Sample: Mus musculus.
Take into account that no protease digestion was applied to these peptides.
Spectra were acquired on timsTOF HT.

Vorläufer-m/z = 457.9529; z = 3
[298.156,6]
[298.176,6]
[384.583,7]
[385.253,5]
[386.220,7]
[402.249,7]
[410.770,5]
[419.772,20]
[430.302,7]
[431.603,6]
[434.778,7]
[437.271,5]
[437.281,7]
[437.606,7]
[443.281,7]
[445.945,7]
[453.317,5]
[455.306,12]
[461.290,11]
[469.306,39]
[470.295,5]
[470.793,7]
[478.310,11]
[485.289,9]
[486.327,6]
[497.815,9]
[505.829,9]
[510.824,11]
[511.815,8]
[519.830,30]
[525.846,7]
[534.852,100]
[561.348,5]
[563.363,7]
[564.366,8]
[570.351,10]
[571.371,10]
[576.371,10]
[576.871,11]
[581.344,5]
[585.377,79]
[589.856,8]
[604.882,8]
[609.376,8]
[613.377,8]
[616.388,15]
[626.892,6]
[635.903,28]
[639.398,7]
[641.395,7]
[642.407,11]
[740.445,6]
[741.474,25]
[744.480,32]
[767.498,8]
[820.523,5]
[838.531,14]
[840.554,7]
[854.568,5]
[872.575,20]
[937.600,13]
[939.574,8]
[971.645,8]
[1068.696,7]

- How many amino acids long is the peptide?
  Length: 12 residues.

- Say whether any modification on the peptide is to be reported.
  No reportable modification.

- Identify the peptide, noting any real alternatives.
  TTTPVKKWKAVL
Probability correct: 99%

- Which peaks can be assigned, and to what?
  y4 at 430.302 | y5 +W at 616.388 | y6 +K at 744.480 | y7 +K at 872.575 | y8 +V at 971.645 | y8²⁺ at 486.327 | y9 +P at 1068.696 | y9²⁺ at 534.852 | y10²⁺ +T at 585.377 | y11²⁺ +T at 635.903 | y10-H2O²⁺ at 576.371 | y11-H2O²⁺ at 626.892 | int. TPV at 298.176 | int. WKA at 386.220 | int. KKW at 443.281 | int. PVKK at 453.317 | int. WKAV at 485.289 | int. KKWK at 571.371 | int. PVKKW at 639.398 | int. PVKKWK at 767.498 | y10-H2O²⁺ 13C at 576.871

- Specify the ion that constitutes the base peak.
  The ion y9²⁺ accounts for m/z 534.852: the last 9 residues (PVKKWKAVL), charge 2+.

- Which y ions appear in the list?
  y4, y5, y6, y7, y8, y9, y10 and y11.

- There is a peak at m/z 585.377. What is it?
  The peak at m/z 585.377 comes from y10²⁺, that is, the last 10 residues (TPVKKWKAVL), charge 2+.

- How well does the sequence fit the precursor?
  Calculation gives m/z 457.9501, hence an error of +6.0 ppm.